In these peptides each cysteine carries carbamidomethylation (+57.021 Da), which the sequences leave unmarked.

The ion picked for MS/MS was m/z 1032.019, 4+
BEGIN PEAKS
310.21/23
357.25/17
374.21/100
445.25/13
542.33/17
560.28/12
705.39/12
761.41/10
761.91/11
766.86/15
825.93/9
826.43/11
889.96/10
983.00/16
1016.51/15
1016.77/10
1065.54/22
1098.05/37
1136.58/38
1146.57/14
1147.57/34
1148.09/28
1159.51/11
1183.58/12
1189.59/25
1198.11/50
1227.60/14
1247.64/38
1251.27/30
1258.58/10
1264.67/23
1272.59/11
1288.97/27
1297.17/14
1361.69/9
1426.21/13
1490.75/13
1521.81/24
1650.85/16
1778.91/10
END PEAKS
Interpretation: M(+15.99)LLADQGQSWKEEVVTVETWQEGSLKASCLYGQLPK - very strong, 99%
Modifications: oxidation on M1
Backbone bonds with an ion: 22 of 35
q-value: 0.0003
Protein: Glutathione S-transferase P (GSTP1, P09211)
Residues: 20-55
Measured neutral mass: 4124.047 Da
Order not fixed by the main ion series: M1-L2, G7-K11, E18-T19, G23-L25, S28-L30, G32-Q33, L34-K36
Marked peaks:
| m/z | ion |
|---|---|
| 357.25 | y3 |
| 542.33 | y5 |
| 705.39 | y6 |
| 1065.54 | y9 |
| 1136.58 | y10 |
| 1264.67 | y11 |
| 1521.81 | y14 |
| 761.41 | y14²⁺ |
| 1650.85 | y15 |
| 825.93 | y15²⁺ |
| 1778.91 | y16 |
| 889.96 | y16²⁺ |
| 983.00 | y17²⁺ |
| 1098.05 | y19²⁺ |
| 1147.57 | y20²⁺ |
| 1198.11 | y21²⁺ |
| 1247.64 | y22²⁺ |
| 1297.17 | y23²⁺ |
| 1361.69 | y24²⁺ |
| 1426.21 | y25²⁺ |
| 1146.57 | y30³⁺ |
| 1227.60 | y32³⁺ |
| 1251.27 | y33³⁺ |
| 1288.97 | y34³⁺ |
| 374.21 | b3 |
| 445.25 | b4 |
| 560.28 | b5 |
| 766.86 | b13²⁺ |
| 1189.59 | y21-NH3²⁺ |
| 310.21 | b3-CH4SO |
| 761.91 | y14²⁺ M+1 |
| 826.43 | y15²⁺ M+1 |

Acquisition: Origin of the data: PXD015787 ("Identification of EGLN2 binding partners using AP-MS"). In terms of species, the sample is from Homo sapiens. The sample was digested using trypsin. Which instrument and fragmentation? Q Exactive and HCD.